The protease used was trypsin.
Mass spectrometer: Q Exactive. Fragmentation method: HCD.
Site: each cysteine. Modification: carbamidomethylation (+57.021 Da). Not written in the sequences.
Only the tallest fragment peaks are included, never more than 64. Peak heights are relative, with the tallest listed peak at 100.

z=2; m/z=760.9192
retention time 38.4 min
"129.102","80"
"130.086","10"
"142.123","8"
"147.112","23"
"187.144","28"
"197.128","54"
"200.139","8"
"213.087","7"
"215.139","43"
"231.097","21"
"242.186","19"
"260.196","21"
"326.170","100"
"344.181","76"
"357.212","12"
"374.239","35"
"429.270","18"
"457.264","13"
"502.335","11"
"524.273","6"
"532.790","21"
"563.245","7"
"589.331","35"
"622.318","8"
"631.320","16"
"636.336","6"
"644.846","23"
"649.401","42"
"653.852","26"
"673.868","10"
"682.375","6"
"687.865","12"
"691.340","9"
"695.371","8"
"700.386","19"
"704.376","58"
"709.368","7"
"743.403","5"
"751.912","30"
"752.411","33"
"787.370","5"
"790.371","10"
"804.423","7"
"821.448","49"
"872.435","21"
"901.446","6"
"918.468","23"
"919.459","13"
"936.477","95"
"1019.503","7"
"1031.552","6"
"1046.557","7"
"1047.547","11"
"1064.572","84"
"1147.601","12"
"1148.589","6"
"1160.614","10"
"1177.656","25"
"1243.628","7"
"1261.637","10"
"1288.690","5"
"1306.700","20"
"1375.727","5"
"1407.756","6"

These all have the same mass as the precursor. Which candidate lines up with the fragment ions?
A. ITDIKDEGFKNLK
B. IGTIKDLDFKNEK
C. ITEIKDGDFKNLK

C - ITEIKDGDFKNLK. Count the b and y ions that match: 16 for A, 4 for B and 25 for C.

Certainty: near certain
Peak assignments:
mz,ion
129.102,y1-H2O+
130.086,y1-NH3+
147.112,y1+
187.144,a2+
197.128,b2-H2O+
213.087,int TE-H2O
215.139,b2+
231.097,int TE
242.186,y2-H2O+
260.196,y2+
326.170,b3-H2O+
344.181,b3+
357.212,y3-NH3+
374.239,y3+
429.270,a4+
457.264,b4+
502.335,y4+
524.273,y9-NH3++
532.790,y9++
589.331,y10++
622.318,b11-H2O++
631.320,b11++
644.846,y11-H2O++
649.401,y5+
653.852,y11++
682.375,b6-H2O+
687.865,b12++
695.371,y12-H2O++
700.386,b6+
704.376,y12++
751.912,prec-H2O++
752.411,prec-NH3++
804.423,y7-NH3+
821.448,y7+
872.435,b8+
918.468,y8-H2O+
936.477,y8+
1019.503,b9+
1046.557,y9-H2O+
1047.547,y9-NH3+
1064.572,y9+
1147.601,b10+
1177.656,y10+
1243.628,b11-H2O+
1261.637,b11+
1288.690,y11-H2O+
1306.700,y11+
1407.756,y12+